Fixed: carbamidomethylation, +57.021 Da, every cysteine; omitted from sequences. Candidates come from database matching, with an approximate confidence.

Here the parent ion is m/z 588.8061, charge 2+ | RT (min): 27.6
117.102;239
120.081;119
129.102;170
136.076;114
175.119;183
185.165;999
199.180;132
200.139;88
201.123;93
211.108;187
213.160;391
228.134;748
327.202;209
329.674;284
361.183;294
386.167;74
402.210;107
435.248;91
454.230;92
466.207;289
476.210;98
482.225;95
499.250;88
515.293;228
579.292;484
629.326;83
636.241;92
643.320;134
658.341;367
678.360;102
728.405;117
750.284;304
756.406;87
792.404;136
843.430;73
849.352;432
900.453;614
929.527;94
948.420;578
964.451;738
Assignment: VLGDNVISGM(ox)R
Confidence in the match: 99%
Alternatives: none found
Precursor mass error: +0.7 ppm | Residues the ladder does not order: V1-L2, G3-D4, S8-M10
Ions assigned: 175.119 -> y1; 185.165 -> a2; 213.160 -> b2; 327.202 -> NVI internal; 386.167 -> GDNV internal; 402.210 -> y4-CH4SO; 466.207 -> y4; 482.225 -> b5-NH3; 499.250 -> b5; 515.293 -> y5-CH4SO; 579.292 -> y5; 678.360 -> y6; 728.405 -> y7-CH4SO; 792.404 -> y7; 843.430 -> y8-CH4SO; 900.453 -> y9-CH4SO; 964.451 -> y9

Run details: Proteins were subjected to digestion with trypsin. The fragmentation method was HCD, and the measurements were made on Orbitrap Exploris 480.